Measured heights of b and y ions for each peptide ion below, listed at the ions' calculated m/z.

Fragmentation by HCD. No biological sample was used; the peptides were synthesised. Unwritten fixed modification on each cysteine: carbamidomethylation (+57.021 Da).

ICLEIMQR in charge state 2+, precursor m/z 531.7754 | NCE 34
789.429 : 100 [y6]
175.119 : 69 [y1]
949.459 : 56 [y7]
676.345 : 54 [y5]
274.122 : 41 [b2]
387.206 : 31 [b3]
547.302 : 28 [y4]
434.218 : 14 [y3]
303.178 : 7 [y2]

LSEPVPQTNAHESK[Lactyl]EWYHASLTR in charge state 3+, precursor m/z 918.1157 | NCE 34
1114.030 : 100 [y18²⁺]
684.379 : 34 [y6]
1449.712 : 31 [y11]
547.320 : 26 [y5]
1033.521 : 25 [y8]
1001.474 : 25 [y16²⁺]
175.119 : 24 [y1]
847.442 : 24 [y7]
476.283 : 20 [y4]
1163.564 : 18 [y19²⁺]
1715.814 : 17 [y13]
1578.755 : 17 [y12]
1162.564 : 17 [y9]
201.123 : 17 [b2]
858.410 : 13 [y13²⁺]
1212.091 : 11 [y20²⁺]
1065.504 : 9 [y17²⁺]
342.693 : 9 [y6²⁺]
950.950 : 9 [y15²⁺]
1362.680 : 8 [y10]
427.219 : 8 [b4]
276.167 : 6 [y2]
330.166 : 5 [b3]
725.360 : 4 [y11²⁺]
1786.851 : 4 [y14]
893.929 : 4 [y14²⁺]
526.287 : 3 [b5]

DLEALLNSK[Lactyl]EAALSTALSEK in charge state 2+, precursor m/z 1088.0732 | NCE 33
429.198 : 100 [b4]
358.161 : 67 [b3]
735.388 : 51 [y7]
542.282 : 46 [b5]
229.118 : 45 [b2]
1520.780 : 37 [y14]
1119.589 : 34 [y11]
363.187 : 33 [y3]
990.547 : 31 [y10]
848.472 : 30 [y8]
1406.737 : 29 [y13]
919.509 : 25 [y9]
1633.864 : 21 [y15]
476.271 : 20 [y4]
648.356 : 19 [y6]
547.309 : 19 [y5]
1319.705 : 18 [y12]
276.155 : 12 [y2]
655.366 : 11 [b6]
147.113 : 10 [y1]
1746.948 : 5 [y16]
856.441 : 4 [b8]